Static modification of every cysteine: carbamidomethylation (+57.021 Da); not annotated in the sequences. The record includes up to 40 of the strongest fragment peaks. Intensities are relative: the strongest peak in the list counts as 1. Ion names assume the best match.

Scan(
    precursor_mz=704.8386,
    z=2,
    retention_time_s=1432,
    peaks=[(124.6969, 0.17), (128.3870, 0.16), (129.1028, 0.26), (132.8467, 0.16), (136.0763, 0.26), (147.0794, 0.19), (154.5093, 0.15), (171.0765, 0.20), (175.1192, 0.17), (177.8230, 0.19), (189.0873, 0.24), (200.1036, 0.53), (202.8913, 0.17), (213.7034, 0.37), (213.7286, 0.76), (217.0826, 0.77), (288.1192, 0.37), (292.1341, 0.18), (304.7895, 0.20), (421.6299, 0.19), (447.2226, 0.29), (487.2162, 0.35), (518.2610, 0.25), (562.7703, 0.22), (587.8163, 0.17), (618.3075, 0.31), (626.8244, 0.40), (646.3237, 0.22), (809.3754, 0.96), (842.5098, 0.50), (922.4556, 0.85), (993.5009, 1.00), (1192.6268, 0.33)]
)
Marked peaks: y1-H2O 129.1028; Y immonium 136.0763; a2 189.0873; AQ internal 200.1036; b2 217.0826; b3 288.1192; y4 447.2226; b5 487.2162; y5 518.2610; y6 646.3237; y7 809.3754; y8 922.4556; y9 993.5009
Ranked matches:
1) TDAQALYQAGENK, 0.99
Molecular formula: C59H93N17O23; Calculated mass: 1407.6630 Da; Precursor mass error: -0.3 ppm; Share of listed intensity explained: 55%; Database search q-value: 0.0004; Protein match: Annexin (anxa11a, B8A4V2); Observed mass: 1407.663 Da; Residues whose order the peaks leave open: T1-D2, G10-K13

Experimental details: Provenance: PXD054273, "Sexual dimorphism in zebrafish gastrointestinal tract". The sample was sourced from Danio rerio. GI tract homogenized in 1% SDS with sonication; proteins run ~2 cm into 12% SDS-PAGE, in-gel reduction, alkylation and trypsin digestion; peptides extracted with formic acid/acetonitrile; label-free LC-MS/MS on Q Exactive HF. Sample conditions: material: gastrointestinal tract. Digestion enzyme: trypsin. Fragmentation by HCD; spectra measured on Q Exactive HF.